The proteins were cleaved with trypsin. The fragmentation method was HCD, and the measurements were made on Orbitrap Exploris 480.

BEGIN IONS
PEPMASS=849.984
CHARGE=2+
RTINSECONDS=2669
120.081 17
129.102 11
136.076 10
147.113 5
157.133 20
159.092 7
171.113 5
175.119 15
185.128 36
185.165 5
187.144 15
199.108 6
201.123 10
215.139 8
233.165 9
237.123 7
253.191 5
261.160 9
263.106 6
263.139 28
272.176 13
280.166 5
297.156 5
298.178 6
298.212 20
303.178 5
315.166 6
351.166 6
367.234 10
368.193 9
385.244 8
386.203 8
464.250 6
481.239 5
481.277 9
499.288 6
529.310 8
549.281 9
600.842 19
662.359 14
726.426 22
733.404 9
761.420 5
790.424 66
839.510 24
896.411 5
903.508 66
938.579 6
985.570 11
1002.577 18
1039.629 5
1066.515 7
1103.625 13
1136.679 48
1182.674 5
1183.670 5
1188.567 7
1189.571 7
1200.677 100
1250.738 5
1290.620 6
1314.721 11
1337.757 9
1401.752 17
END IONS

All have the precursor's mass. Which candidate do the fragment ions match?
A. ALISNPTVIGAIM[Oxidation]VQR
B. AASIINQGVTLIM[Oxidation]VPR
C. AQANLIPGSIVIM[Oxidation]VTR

ALISNPTVIGAIM[Oxidation]VQR (A). Matched fragment ions of the b and y series: 17 for A, 2 for B and 1 for C.

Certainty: almost certain
What each peak is: 157.13 = a2; 171.11 = internal IG; 175.12 = y1; 185.13 = b2; 199.11 = internal PT; 201.12 = internal IS; 280.17 = internal PTV-H2O; 297.16 = internal ISN-H2O; 298.18 = internal PTV; 298.21 = b3; 303.18 = y2; 315.17 = internal ISN; 367.23 = b4-H2O; 385.24 = b4; 481.28 = b5-H2O; 499.29 = b5; 549.28 = y4; 600.84 = y11²⁺; 662.36 = y5; 726.43 = y7-CH4SO; 733.40 = y6; 790.42 = y7; 839.51 = y8-CH4SO; 903.51 = y8; 938.58 = y9-CH4SO; 1002.58 = y9; 1039.63 = y10-CH4SO; 1103.63 = y10; 1136.68 = y11-CH4SO; 1182.67 = y11-H2O; 1183.67 = y11-H2O M+1; 1200.68 = y11; 1314.72 = y12; 1337.76 = y13-CH4SO; 1401.75 = y13